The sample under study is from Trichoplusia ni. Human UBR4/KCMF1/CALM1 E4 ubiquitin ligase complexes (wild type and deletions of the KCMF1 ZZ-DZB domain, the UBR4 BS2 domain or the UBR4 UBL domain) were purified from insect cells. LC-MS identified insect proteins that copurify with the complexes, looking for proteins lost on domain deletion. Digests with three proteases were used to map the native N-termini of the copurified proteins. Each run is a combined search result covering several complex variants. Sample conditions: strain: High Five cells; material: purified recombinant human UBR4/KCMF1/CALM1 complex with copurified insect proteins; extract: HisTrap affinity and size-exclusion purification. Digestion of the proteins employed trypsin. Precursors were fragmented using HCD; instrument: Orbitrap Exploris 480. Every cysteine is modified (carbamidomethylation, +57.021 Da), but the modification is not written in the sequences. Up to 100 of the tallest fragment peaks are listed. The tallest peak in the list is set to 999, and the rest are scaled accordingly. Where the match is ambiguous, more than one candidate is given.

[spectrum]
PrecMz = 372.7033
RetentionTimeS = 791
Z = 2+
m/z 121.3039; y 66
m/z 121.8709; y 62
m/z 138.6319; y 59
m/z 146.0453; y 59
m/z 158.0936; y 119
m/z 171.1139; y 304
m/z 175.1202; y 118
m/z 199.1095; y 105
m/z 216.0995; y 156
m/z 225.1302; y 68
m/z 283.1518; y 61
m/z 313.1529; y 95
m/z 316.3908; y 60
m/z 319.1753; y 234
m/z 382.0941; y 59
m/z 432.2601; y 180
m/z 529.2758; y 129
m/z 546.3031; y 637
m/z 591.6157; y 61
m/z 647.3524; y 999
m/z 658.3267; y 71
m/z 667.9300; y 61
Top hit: PTNISGR
Confidence: 0.99
Runners-up: none close
Modified residues: none; Precursor error: -0.7 ppm; Intensity explained: 82%; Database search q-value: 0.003; Source protein: Metastasis-associated protein MTA3 (LOC113504993, A0A7E5WRR6); Position in protein: 756-762; Organism: Trichoplusia ni; Observed mass: 743.392 Da; Order not shown by the fragments: S5-G6
Peak annotations:
| m/z | ion |
|---|---|
| 175.1202 | y_1+ |
| 319.1753 | y_3+ |
| 432.2601 | y_4+ |
| 546.3031 | y_5+ |
| 647.3524 | y_6+ |
| 199.1095 | b_2+ |
| 313.1529 | b_3+ |
| 158.0936 | y_1-NH3+ |
| 529.2758 | y_5-NH3+ |
| 171.1139 | a_2+ |
| 216.0995 | internal TN |